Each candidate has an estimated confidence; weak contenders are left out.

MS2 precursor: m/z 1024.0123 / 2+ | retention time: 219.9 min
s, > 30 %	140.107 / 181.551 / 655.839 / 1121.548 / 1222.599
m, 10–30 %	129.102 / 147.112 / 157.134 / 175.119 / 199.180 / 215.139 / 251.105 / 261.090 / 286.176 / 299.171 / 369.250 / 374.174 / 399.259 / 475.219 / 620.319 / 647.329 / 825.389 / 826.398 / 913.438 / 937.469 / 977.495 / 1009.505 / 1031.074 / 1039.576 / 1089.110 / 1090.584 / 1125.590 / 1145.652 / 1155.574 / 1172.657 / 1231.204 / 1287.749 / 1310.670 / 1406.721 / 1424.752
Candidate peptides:
  ALK[+56.0262]NNSNDIVNAIMELTM [35%]
Neutral mass: 2046.010 Da
Peak labels:
157.134 a2
251.105 y2
299.171 internal-NAI
369.250 b3
374.174 internal-IME
475.219 y4-H2O
620.319 b11++
647.329 b12-NH3++
655.839 b12++
913.438 b8
1125.590 b10
1222.599 b11-NH3
1310.670 b12
1406.721 b13-NH3

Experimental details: The study's record names Escherichia coli and Homo sapiens. Sample conditions: strain: A549; material: cells; treatment: 4% formaldehyde fixation; dose: 1 mM labeling reagent; time: 30 min labeling; medium: Ham's F-12K with 10% FBS. For digestion, trypsin was used. Instrument and fragmentation method: Orbitrap Eclipse, HCD.